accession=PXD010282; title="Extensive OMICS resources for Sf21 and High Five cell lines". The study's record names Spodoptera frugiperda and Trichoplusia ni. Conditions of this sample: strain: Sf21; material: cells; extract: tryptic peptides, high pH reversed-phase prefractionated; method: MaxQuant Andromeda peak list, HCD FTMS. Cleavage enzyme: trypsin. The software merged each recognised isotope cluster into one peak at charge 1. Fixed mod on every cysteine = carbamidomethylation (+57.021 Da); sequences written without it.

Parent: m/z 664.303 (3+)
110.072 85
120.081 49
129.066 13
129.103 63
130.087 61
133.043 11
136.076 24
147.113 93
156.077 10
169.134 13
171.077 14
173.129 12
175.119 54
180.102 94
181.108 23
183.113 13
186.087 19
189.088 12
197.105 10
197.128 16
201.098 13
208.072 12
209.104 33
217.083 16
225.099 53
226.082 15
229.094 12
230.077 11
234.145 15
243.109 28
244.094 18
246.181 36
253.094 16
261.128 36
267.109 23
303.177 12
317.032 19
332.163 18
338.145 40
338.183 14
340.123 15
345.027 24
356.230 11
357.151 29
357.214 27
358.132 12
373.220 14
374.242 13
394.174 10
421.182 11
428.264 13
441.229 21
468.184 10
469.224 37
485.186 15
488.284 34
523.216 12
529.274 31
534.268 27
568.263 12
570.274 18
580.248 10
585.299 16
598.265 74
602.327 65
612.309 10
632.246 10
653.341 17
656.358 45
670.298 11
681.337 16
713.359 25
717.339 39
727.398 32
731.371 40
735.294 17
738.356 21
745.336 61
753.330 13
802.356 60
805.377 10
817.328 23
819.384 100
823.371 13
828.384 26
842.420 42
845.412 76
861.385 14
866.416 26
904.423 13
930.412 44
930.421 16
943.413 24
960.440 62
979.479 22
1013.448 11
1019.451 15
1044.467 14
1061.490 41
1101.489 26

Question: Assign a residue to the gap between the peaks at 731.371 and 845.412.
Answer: The match is asparagine (N): gap 114.041, residue mass 114.043.

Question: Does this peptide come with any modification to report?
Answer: Yes - oxidation on M2.

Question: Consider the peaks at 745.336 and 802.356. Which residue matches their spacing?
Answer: The interval measures 57.020 and matches glycine (G), residue mass 57.021.

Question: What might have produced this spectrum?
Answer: IM[+15.9949]AHEFGQTDNENNQVK, 0.99

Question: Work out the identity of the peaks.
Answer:
| m/z | ion |
|---|---|
| 110.072 | imm H |
| 120.081 | imm F |
| 129.103 | y(1)-H2O |
| 130.087 | y(1)-NH3 |
| 147.113 | y(1) |
| 181.108 | int AH-CO |
| 186.087 | int GQ |
| 189.088 | int TD-CO |
| 197.128 | b(2)-CH4SO |
| 201.098 | int NN-CO |
| 209.104 | int AH |
| 217.083 | int TD |
| 226.082 | int NE-H2O |
| 229.094 | int NN |
| 230.077 | int DN |
| 243.109 | int NQ |
| 244.094 | int NE |
| 246.181 | y(2) |
| 261.128 | b(2) |
| 267.109 | int HE |
| 332.163 | b(3) |
| 338.145 | int AHE |
| 356.230 | y(3)-H2O |
| 357.151 | int NNQ |
| 357.214 | y(3)-NH3 |
| 374.242 | y(3) |
| 441.229 | a(4) |
| 469.224 | b(4) |
| 485.186 | int M[+15.9949]AHE |
| 488.284 | y(4) |
| 534.268 | b(5)-CH4SO |
| 570.274 | a(5) |
| 585.299 | y(5)-NH3 |
| 598.265 | b(5) |
| 602.327 | y(5) |
| 681.337 | b(6)-CH4SO |
| 713.359 | y(6)-H2O |
| 717.339 | a(6) |
| 731.371 | y(6) |
| 738.356 | b(7)-CH4SO |
| 745.336 | b(6) |
| 753.330 | y(13)-NH3²⁺ |
| 802.356 | b(7) |
| 828.384 | y(7)-NH3 |
| 845.412 | y(7) |
| 866.416 | b(8)-CH4SO |
| 930.412 | b(8) |
| 943.413 | y(8)-NH3 |
| 960.440 | y(8) |
| 1013.448 | b(9)-H2O |
| 1044.467 | y(9)-NH3 |
| 1061.490 | y(9) |